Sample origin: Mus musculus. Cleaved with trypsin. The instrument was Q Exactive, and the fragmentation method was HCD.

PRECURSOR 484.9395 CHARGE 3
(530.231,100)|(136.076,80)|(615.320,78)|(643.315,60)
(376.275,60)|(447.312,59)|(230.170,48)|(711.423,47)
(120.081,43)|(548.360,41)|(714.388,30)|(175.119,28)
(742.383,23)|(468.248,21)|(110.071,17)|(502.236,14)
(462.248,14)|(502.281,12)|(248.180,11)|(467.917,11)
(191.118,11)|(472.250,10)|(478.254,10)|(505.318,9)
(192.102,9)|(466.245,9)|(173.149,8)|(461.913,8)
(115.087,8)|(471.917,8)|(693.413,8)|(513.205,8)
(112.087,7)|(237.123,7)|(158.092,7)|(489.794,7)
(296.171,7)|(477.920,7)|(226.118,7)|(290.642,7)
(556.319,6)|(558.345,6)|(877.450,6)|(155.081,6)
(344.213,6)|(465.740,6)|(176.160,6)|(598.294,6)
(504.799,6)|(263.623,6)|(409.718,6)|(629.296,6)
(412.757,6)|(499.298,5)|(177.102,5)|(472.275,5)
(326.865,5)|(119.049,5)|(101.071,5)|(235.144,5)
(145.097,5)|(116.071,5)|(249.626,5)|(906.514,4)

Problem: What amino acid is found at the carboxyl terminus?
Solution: K (lysine).

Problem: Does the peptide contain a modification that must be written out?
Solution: Yes. Mods: a TMT 6/10/11-plex tag on K11.

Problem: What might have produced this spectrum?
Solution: {"RDGSNIVYTAK[TMT6plex]": "firm, 99%"}

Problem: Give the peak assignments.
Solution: 112.087 (imm R-NH3), 136.076 (imm Y), 230.170 (cleaved tag), 376.275 (y1), 447.312 (y2), 502.236 (a5), 513.205 (b5-NH3), 530.231 (b5), 548.360 (y3), 615.320 (a6), 643.315 (b6), 693.413 (y4-H2O), 711.423 (y4), 714.388 (a7), 742.383 (b7)

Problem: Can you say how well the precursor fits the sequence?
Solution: Since the calculated m/z is 484.9385, the error works out to +2.2 ppm.

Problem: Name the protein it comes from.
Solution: DnaJ homolog subfamily B member 4 (Dnajb4, Q9D832), residues 245 to 255.